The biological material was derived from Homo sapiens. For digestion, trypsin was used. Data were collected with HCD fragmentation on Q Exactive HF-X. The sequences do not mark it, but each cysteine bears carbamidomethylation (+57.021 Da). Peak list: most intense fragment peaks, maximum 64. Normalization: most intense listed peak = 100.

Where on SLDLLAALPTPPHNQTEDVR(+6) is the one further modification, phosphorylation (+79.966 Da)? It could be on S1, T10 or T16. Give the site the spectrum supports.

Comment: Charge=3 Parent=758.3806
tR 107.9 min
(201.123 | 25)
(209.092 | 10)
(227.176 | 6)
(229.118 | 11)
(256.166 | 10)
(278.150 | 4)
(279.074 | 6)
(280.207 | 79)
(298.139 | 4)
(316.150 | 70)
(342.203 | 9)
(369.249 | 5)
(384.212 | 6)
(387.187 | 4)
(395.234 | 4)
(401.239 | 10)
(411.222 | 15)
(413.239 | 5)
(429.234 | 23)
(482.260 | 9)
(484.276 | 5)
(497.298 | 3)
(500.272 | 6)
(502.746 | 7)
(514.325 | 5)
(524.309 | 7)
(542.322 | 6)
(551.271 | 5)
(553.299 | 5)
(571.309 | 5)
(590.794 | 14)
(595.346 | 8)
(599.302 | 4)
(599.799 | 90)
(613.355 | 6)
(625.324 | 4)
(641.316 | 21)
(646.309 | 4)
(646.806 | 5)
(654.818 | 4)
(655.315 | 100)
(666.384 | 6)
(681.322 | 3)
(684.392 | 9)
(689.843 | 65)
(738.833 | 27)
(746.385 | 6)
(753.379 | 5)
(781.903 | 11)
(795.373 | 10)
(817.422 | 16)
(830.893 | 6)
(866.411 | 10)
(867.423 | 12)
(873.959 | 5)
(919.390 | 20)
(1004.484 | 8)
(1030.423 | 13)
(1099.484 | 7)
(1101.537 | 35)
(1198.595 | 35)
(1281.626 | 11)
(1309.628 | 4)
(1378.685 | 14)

A modification at T10 accounts for y10²⁺ at 599.799, y9 at 1101.537 and y10 at 1198.595, whereas one at T16 does not. Judged by b2 at 201.123, b3 at 316.150 and y12²⁺ at 738.833, the fit is to T10 and not to S1. The modification lies on T10, hence SLDLLAALPT(ph)PPHNQTEDVR(+6).

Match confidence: 99%
Labelled peaks: 201.123 is b2, 227.176 is internal LL, 229.118 is internal LD, 256.166 is internal LAA, 279.074 is internal PT(ph), 280.207 is y2, 298.139 is b3-H2O, 316.150 is b3, 342.203 is internal LDL, 369.249 is internal LLAA, 395.234 is y3, 401.239 is a4, 411.222 is b4-H2O, 413.239 is internal DLLA, 429.234 is b4, 502.746 is y8²⁺, 514.325 is a5, 524.309 is b5-H2O, 542.322 is b5, 551.271 is y9²⁺, 590.794 is y10-H2O²⁺, 595.346 is b6-H2O, 599.799 is y10²⁺, 613.355 is b6, 625.324 is y5, 641.316 is y11-H3PO4²⁺, 666.384 is b7-H2O, 684.392 is b7, 689.843 is y12-H3PO4²⁺, 738.833 is y12²⁺, 746.385 is y13-H3PO4²⁺, 753.379 is y6, 781.903 is y14-H3PO4²⁺, 795.373 is y13²⁺, 817.422 is y15-H3PO4²⁺, 830.893 is y14²⁺, 866.411 is y15²⁺, 867.423 is y7, 873.959 is y16-H3PO4²⁺, 1004.484 is y8, 1101.537 is y9, 1198.595 is y10, 1281.626 is y11-H3PO4, 1378.685 is y12-H3PO4